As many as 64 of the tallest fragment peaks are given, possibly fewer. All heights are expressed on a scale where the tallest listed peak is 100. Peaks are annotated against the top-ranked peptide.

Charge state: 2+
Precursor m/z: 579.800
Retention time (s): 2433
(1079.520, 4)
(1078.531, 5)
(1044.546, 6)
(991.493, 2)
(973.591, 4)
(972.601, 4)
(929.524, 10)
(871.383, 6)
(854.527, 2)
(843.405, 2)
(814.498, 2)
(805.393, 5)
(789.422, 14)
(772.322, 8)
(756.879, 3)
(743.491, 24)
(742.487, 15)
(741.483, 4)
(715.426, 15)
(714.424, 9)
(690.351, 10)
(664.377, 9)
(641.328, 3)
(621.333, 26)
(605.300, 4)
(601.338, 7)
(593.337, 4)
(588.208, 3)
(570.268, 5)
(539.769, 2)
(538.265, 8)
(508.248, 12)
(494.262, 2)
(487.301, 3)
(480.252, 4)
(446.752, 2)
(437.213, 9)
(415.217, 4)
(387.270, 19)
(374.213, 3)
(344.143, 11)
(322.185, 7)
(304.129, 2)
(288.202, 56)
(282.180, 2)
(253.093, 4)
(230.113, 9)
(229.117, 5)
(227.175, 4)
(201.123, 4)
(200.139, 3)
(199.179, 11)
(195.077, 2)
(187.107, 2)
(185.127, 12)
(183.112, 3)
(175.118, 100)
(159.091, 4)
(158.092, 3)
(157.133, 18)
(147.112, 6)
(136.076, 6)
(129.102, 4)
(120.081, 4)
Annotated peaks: 175.118 (y1+) | 288.202 (y2+) | 387.270 (y3+) | 538.265 (y4+) | 185.127 (b2+) | 322.185 (b3+) | 437.213 (b4+) | 508.248 (b5+) | 621.333 (b6+) | 772.322 (b7+) | 871.383 (b8+) | 158.092 (y1-NH3+) | 157.133 (a2+) | 480.252 (a5+) | 593.337 (a6+) | 843.405 (a8+) | 253.093 (HD internal)
Rank 1: ALHDALC[Trioxidation]VIR
How sure: 90%
Chemical formula: C48H83N15O16S
Calculated monoisotopic mass: 1157.5863 Da
Share of listed intensity explained: 52%
Cleavages seen: 8 of 9
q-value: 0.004
Source protein: T-complex protein 1 subunit epsilon (cct-5, P47209)
Measured neutral mass: 1157.585 Da

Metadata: Organism(s): Caenorhabditis elegans. The sample: material: embryos; treatment: heat stress (26 °C); extract: GFP-Trap immunoprecipitation. Digestion of the proteins employed trypsin. MS instrument: Orbitrap Exploris 480 | fragmentation: HCD.